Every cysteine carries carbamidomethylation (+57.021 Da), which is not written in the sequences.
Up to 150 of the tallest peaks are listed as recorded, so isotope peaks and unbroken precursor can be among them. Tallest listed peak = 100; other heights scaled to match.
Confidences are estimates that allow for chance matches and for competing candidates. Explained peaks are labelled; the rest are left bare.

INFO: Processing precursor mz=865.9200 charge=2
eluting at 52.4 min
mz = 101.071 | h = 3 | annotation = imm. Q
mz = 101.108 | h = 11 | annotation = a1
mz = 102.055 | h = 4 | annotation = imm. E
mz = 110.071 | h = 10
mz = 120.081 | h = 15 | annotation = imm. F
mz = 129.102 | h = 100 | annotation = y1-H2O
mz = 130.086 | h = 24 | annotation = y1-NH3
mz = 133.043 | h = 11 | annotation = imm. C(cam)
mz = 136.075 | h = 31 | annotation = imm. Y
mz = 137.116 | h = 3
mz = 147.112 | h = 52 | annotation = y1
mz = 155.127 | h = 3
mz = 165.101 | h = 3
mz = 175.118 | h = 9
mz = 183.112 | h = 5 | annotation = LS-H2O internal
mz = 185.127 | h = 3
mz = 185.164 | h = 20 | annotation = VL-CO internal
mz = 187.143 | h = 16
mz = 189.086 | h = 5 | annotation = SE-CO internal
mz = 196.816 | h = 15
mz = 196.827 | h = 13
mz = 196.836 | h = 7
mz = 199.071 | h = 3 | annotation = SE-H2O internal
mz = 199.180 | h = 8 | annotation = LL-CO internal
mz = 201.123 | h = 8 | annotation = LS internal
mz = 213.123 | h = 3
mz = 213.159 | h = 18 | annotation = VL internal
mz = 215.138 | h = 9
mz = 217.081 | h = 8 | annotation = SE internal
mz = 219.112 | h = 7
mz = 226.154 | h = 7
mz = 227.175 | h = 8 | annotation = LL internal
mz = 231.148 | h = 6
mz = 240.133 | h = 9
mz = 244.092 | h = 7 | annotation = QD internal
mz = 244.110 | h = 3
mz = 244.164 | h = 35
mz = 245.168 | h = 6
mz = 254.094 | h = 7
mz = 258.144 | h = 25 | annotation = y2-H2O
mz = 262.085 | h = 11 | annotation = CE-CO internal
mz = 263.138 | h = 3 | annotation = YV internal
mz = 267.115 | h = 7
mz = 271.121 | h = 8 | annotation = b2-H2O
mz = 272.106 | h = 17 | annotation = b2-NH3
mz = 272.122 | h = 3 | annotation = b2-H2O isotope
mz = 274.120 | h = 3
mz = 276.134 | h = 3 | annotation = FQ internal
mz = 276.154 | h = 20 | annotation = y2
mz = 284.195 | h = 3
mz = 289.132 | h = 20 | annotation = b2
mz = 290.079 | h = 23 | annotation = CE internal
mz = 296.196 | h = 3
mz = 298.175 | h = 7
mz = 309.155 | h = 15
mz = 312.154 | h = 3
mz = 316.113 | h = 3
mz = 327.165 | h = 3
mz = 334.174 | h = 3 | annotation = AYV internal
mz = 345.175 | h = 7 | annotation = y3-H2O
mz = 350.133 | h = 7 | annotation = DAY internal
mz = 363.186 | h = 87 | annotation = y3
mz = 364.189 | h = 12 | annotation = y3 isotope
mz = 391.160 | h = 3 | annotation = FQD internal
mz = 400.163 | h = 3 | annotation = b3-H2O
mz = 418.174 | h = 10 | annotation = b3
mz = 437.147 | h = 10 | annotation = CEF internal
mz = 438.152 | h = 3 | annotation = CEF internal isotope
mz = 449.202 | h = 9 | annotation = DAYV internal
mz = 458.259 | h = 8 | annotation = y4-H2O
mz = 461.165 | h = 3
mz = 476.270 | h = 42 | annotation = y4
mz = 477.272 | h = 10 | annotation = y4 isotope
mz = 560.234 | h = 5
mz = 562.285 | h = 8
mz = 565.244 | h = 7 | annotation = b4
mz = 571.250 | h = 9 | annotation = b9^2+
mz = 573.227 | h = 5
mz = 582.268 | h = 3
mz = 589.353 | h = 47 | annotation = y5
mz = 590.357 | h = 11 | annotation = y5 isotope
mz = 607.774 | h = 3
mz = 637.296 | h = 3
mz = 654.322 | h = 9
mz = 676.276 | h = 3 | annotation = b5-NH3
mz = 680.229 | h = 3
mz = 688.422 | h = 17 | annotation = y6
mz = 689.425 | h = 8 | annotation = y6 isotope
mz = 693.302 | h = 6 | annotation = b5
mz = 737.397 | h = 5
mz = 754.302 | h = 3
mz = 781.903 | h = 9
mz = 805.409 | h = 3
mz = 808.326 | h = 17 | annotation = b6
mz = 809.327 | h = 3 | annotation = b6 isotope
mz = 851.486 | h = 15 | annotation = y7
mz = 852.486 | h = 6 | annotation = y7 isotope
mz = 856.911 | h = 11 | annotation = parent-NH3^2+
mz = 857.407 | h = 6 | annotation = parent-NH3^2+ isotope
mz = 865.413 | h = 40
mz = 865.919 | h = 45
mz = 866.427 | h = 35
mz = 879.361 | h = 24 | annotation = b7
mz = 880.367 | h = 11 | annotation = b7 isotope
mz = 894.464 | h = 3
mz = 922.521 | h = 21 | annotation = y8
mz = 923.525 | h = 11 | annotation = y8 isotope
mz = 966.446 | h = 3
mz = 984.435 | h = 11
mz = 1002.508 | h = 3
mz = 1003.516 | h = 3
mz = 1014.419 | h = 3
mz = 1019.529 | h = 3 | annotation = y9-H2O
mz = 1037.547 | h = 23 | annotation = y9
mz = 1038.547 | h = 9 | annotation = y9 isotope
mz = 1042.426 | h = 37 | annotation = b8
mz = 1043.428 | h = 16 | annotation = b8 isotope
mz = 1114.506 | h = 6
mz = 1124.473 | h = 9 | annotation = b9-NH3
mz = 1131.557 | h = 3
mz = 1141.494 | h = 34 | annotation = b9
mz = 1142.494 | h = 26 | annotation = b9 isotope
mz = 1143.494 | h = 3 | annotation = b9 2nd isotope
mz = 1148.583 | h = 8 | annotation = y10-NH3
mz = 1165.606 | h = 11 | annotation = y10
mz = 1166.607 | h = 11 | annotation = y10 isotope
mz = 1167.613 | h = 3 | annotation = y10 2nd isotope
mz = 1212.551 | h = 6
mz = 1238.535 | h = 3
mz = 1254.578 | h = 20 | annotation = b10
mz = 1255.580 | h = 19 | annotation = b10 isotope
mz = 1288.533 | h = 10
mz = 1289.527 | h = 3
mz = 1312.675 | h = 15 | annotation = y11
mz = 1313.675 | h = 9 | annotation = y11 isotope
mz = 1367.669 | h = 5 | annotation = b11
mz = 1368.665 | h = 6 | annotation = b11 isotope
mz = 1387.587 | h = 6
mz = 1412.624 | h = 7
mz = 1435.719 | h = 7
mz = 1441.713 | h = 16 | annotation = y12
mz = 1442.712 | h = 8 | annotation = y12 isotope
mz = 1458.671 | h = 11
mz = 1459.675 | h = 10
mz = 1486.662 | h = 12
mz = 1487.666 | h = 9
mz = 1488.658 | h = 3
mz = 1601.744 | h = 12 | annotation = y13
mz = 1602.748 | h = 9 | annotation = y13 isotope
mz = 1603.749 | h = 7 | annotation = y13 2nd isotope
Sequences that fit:
#1 KCEFQDAYVLLSEK as its M+1 isotope: fairly high
Mods: only the fixed ones
Calculated mass: 1728.8393 Da
Matched intensity: 70%
From protein: 60 kDa heat shock protein, mitochondrial (HSPD1, P10809)
Position in protein: 236-249

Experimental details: The biological source of the sample is Homo sapiens. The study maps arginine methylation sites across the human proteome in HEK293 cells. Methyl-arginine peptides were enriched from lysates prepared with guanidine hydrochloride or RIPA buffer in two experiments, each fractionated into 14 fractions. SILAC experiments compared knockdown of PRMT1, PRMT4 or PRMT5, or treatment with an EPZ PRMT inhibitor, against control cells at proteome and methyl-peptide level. How were the ions fragmented? By HCD.